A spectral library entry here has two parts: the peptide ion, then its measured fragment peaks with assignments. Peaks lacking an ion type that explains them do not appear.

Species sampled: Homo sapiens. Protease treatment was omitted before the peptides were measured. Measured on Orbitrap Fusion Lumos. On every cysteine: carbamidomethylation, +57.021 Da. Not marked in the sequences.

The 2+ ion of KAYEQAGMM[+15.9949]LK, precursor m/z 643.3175
129.102 : 10 = y(1)-H2O
147.112 : 1 = y(1)
200.139 : 2 = b(2)
363.203 : 1 = b(3)
407.231 : 1 = y(3)
474.234 : 1 = b(4)-H2O
666.332 : 2 = y(6)
794.390 : 2 = y(7)
859.437 : 2 = y(8)-CH4SO
879.402 : 2 = b(8)
923.427 : 2 = y(8)
1022.498 : 5 = y(9)-CH4SO
1026.434 : 2 = b(9)
1086.496 : 10 = y(9)
1093.531 : 4 = y(10)-CH4SO
1157.532 : 10 = y(10)
1285.625 : 100 = prec
How sure: near certain

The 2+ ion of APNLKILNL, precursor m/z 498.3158
132.102 : 23 = y(1)
141.102 : 15 = a(2)
169.097 : 6 = b(2)
212.102 : 5 = internal PN
229.118 : 8 = y(2)-NH3
246.144 : 11 = y(2)
283.139 : 5 = b(3)
325.188 : 4 = internal PNL
368.228 : 4 = a(4)
396.223 : 4 = b(4)
424.255 : 9 = b(8)-NH3^2
600.408 : 11 = y(5)
637.401 : 12 = b(6)
713.491 : 10 = y(6)
750.485 : 12 = b(7)
827.533 : 25 = y(7)
864.529 : 10 = b(8)
907.565 : 14 = y(8)-NH3
924.586 : 100 = y(8)
How sure: near certain

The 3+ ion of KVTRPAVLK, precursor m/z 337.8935
101.107 : 5 = a(1)
129.102 : 100 = y(1)-H2O
130.086 : 46 = y(1)-NH3
147.113 : 46 = y(1)
260.196 : 14 = y(2)
268.165 : 6 = internal PAV
327.208 : 7 = b(6)^2
332.218 : 8 = prec-NH3^3
357.223 : 11 = internal VTR
376.742 : 4 = b(7)^2
412.290 : 6 = y(4)-H2O
426.245 : 10 = internal TRPA
636.381 : 39 = b(6)-NH3
653.407 : 9 = b(6)
724.482 : 36 = a(7)
735.450 : 28 = b(7)-NH3
752.477 : 14 = b(7)
784.504 : 35 = y(7)
883.571 : 50 = y(8)
How sure: near certain

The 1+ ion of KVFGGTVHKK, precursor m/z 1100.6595
110.071 : 6 = Imm-H
129.102 : 100 = y(1)-H2O
257.196 : 13 = y(2)-H2O
275.206 : 5 = y(2)
412.265 : 8 = y(3)
511.336 : 3 = y(4)
572.315 : 3 = b(6)-H2O
590.327 : 3 = b(6)
661.403 : 8 = a(7)
671.384 : 3 = b(7)-H2O
689.394 : 9 = b(7)
798.459 : 17 = a(8)
826.455 : 26 = b(8)
873.488 : 7 = y(8)
954.547 : 28 = b(9)
972.561 : 9 = y(9)
1082.648 : 11 = prec-H2O
How sure: near certain